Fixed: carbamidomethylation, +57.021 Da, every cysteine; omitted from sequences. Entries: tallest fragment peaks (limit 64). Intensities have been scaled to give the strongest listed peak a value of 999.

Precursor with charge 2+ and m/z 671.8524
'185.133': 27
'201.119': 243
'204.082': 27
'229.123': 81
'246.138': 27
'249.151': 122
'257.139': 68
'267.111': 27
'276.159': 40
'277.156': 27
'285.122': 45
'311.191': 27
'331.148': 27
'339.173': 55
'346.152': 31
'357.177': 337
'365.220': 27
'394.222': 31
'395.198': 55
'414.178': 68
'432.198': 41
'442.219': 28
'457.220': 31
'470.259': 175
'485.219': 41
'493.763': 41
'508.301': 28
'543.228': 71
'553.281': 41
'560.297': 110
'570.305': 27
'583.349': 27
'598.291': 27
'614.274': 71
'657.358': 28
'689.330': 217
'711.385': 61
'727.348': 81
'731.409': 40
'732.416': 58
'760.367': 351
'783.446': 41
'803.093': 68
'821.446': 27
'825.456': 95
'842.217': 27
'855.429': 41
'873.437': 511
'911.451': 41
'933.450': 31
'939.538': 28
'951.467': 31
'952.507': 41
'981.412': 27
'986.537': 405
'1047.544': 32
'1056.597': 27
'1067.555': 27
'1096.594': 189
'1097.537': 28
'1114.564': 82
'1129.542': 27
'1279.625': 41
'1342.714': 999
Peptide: DLQILAEFHEK (99%)
Peaks accounted for:
'185.133': 27 "none"
'201.119': 243 "none"
'204.082': 27 "none"
'229.123': 81 "none"
'246.138': 27 "none"
'249.151': 122 "none"
'257.139': 68 "none"
'267.111': 27 "int. HE"
'276.159': 40 "y_2+"
'277.156': 27 "none"
'285.122': 45 "none"
'311.191': 27 "none"
'331.148': 27 "none"
'339.173': 55 "none"
'346.152': 31 "none"
'357.177': 337 "b_3+"
'365.220': 27 "none"
'394.222': 31 "none"
'395.198': 55 "y_3-H2O+"
'414.178': 68 "int. EFH"
'432.198': 41 "none"
'442.219': 28 "none"
'457.220': 31 "none"
'470.259': 175 "b_4+"
'485.219': 41 "int. AEFH"
'493.763': 41 "y_8++"
'508.301': 28 "none"
'543.228': 71 "none"
'553.281': 41 "none"
'560.297': 110 "none"
'570.305': 27 "none"
'583.349': 27 "b_5+"
'598.291': 27 "none"
'614.274': 71 "none"
'657.358': 28 "none"
'689.330': 217 "y_5+"
'711.385': 61 "none"
'727.348': 81 "none"
'731.409': 40 "none"
'732.416': 58 "none"
'760.367': 351 "y_6+"
'783.446': 41 "none"
'803.093': 68 "none"
'821.446': 27 "none"
'825.456': 95 "none"
'842.217': 27 "none"
'855.429': 41 "y_7-H2O+"
'873.437': 511 "y_7+"
'911.451': 41 "none"
'933.450': 31 "none"
'939.538': 28 "none"
'951.467': 31 "none"
'952.507': 41 "none"
'981.412': 27 "none"
'986.537': 405 "y_8+"
'1047.544': 32 "none"
'1056.597': 27 "none"
'1067.555': 27 "b_9+"
'1096.594': 189 "y_9-H2O+"
'1097.537': 28 "none"
'1114.564': 82 "none"
'1129.542': 27 "none"
'1279.625': 41 "none"
'1342.714': 999 "prec+"

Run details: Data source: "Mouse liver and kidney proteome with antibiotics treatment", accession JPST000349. organism=Mus musculus. Sample details: material: liver. enzyme=trypsin. Recorded on TripleTOF 5600.